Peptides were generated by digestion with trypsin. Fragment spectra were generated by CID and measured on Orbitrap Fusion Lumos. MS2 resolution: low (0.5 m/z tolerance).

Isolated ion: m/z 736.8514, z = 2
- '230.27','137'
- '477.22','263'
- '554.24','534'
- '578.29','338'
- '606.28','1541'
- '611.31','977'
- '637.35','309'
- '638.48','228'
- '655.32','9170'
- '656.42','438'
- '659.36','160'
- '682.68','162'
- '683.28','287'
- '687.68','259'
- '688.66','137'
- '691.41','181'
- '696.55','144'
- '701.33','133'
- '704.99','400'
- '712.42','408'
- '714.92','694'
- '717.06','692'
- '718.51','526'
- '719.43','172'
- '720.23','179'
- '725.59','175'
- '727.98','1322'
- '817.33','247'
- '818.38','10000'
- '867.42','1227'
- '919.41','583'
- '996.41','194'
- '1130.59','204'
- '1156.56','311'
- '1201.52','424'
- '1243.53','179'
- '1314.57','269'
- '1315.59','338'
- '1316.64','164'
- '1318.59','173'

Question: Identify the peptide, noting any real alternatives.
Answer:
1) (+229.16)-SC(+57.02)EPDTPNAPR: 99%

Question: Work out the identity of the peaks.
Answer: 818.38: b5 | 655.32: y6 | 606.28: b3 | 727.98: precursor-H2O++ | 867.42: y8 | 919.41: b6 | 554.24: y5 | 656.42: y6 iso1 | 1201.52: b9 | 578.29: a3 | 1156.56: y10 | 637.35: y6-H2O | 477.22: b2 | 1130.59: b8

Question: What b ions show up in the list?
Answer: b2, b3, b5, b6, b8 and b9.

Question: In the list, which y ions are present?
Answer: y5, y6, y8 and y10.